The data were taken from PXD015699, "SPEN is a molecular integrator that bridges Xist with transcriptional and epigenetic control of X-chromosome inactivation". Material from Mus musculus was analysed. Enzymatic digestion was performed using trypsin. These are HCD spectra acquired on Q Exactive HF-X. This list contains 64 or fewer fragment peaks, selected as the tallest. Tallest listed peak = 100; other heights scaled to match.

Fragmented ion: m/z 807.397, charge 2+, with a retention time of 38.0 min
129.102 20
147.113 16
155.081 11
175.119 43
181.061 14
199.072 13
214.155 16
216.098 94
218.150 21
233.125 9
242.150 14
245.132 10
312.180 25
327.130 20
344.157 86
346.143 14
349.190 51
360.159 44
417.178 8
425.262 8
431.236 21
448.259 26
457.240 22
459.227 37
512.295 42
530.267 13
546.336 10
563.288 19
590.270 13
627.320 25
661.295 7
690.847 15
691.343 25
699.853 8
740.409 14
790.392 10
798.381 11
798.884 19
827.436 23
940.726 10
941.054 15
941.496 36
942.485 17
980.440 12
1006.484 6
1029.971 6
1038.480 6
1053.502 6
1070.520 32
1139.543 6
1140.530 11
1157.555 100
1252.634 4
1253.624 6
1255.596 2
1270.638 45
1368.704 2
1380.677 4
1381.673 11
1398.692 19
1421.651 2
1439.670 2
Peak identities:
* 175.12 = y1
* 199.07 = b2-NH3
* 214.16 = internal-QL-CO
* 216.10 = b2
* 242.15 = internal-QL
* 312.18 = y2
* 327.13 = b3-NH3
* 344.16 = b3
* 425.26 = y3
* 457.24 = b4
* 512.30 = y4
* 627.32 = y5
* 690.85 = y12-H2O++
* 691.34 = y12-NH3++
* 699.85 = y12++
* 740.41 = y6
* 798.88 = precursor-NH3++
* 827.44 = y7
* 1053.50 = y9-NH3
* 1070.52 = y9
* 1139.54 = y10-H2O
* 1140.53 = y10-NH3
* 1157.56 = y10
* 1252.63 = y11-H2O
* 1253.62 = y11-NH3
* 1270.64 = y11
* 1380.68 = y12-H2O
* 1381.67 = y12-NH3
* 1398.69 = y12
* 1439.67 = b13
Possible sequences:
- SQQLSENSLDSLHR | 0.99
Mods: none | Theoretical neutral mass: 1612.7805 Da | Source protein: DENN domain-containing protein 2B (Dennd2b, Q924W7) | Protein's organism: Mus musculus | Measured neutral mass: 1612.779 Da | Order taken from the database: S1-Q2, E6-N7